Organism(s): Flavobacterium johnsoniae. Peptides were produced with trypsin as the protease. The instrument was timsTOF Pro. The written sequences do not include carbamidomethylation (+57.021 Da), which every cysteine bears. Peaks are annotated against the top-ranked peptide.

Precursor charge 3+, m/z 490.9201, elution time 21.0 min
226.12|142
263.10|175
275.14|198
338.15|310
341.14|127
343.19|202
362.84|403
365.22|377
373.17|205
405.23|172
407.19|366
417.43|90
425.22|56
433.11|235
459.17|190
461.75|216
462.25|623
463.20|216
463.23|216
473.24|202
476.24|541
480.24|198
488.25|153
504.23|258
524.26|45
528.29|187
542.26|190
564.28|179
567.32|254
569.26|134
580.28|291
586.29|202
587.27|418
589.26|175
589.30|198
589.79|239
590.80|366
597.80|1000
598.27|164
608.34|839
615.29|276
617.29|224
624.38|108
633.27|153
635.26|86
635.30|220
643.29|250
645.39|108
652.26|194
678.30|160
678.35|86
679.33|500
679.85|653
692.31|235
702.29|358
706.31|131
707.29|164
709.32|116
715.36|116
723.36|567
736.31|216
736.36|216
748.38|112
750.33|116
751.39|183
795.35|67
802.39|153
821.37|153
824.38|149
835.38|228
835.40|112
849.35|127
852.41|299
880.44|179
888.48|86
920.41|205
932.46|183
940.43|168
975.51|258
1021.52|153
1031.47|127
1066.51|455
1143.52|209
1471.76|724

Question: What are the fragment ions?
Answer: 365.22: y3 | 480.24: y4 | 608.34: y5 | 723.36: y6 | 852.41: y7 | 476.24: y8 2+ | 1066.51: y9 | 597.80: y10 2+ | 679.33: y11 2+ | 748.38: b6 | 835.38: y7-NH3 | 589.30: y10-NH3 2+ | 373.17: internal-EDK | 407.19: internal-YKD | 459.17: internal-DVED

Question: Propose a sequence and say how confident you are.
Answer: LYKDVEDKDFAK (confidence 99%)

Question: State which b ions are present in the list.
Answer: b6.

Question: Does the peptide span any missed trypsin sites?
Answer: Missed cleavages: 2; C-terminal to K3 and K8.

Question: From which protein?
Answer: NusB antitermination factor (SAMN05444388_10659, A0A1M5PV24), residues 203 to 214 (shared; other genes: 1).

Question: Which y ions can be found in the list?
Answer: y3, y4, y5, y6, y7, y8, y9, y10 and y11.